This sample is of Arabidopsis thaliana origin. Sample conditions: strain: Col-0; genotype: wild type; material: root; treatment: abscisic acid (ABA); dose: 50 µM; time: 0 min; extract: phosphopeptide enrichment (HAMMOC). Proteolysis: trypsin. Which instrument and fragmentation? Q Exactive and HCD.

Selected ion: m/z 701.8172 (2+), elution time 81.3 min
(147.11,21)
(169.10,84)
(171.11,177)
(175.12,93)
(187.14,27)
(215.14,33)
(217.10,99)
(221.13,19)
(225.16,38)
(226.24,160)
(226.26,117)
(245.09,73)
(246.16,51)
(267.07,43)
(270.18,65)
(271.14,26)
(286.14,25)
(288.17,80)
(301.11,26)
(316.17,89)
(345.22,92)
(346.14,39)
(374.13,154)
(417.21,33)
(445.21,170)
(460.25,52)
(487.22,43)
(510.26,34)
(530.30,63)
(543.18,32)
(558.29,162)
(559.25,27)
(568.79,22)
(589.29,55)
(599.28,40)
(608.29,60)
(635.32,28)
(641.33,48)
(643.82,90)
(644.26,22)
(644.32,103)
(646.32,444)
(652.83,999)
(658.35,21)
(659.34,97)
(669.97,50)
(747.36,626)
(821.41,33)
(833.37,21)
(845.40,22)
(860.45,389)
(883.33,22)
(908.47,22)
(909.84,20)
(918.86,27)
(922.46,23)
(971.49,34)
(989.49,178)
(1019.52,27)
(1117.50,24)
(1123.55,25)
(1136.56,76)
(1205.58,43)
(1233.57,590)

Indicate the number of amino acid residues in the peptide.
12 residues in total.

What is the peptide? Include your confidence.
VS(ph)FELTGEDVAR
Confidence: 99%
Runners-up: none in contention

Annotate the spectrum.
169.10,b2-H3PO4
171.11,internal VA
175.12,y1
187.14,internal LT-CO
215.14,internal LT
246.16,y2
267.07,b2
286.14,internal DVA
316.17,b3-H3PO4
345.22,y3
445.21,b4-H3PO4
460.25,y4
543.18,b4
558.29,b5-H3PO4
568.79,y10 2+
589.29,y5
646.32,y6
652.83,parent-H3PO4 2+
659.34,b6-H3PO4
747.36,y7
845.40,b8-H3PO4
860.45,y8
971.49,y9-H2O
989.49,y9
1136.56,y10
1205.58,y11-H3PO4

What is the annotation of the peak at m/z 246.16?
m/z 246.16: y2, the last 2 residues (AR), charge 1+.

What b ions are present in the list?
b2 and b4.